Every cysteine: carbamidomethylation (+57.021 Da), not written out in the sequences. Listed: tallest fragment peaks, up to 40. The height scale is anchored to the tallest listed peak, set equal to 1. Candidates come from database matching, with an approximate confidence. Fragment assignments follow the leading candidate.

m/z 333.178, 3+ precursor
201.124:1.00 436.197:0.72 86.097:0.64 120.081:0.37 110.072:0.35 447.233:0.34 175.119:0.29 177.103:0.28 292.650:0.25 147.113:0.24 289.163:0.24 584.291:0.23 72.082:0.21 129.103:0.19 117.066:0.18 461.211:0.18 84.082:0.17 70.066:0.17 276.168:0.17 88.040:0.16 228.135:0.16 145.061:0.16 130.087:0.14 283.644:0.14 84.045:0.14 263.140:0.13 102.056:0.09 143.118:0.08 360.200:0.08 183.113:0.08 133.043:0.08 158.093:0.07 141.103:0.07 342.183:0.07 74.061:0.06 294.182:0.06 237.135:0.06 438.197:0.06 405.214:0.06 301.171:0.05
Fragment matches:
mz,ion
175.119,y1
360.200,y4
447.233,y5
584.291,y6
292.650,y6++
342.183,y7++
145.061,b2
158.093,y1-NH3
283.644,y6-H2O++
117.066,a2
228.135,int GGL
72.082,imm(V)
86.097,imm(L/I)
110.072,imm(H)
First choice: SGGLVHSGGAR 0.99
PTMs: none
Intensity explained: 39%
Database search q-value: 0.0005
Neutral mass: 996.512 Da
Residues whose order the peaks leave open: S1-G2, G3-L4, G8-A10

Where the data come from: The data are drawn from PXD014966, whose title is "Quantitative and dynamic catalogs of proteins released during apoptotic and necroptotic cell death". Species of origin: Homo sapiens. Experimental condition: time: 1 h; method: label-free. Digestion was done with trypsin. Fragmentation by HCD.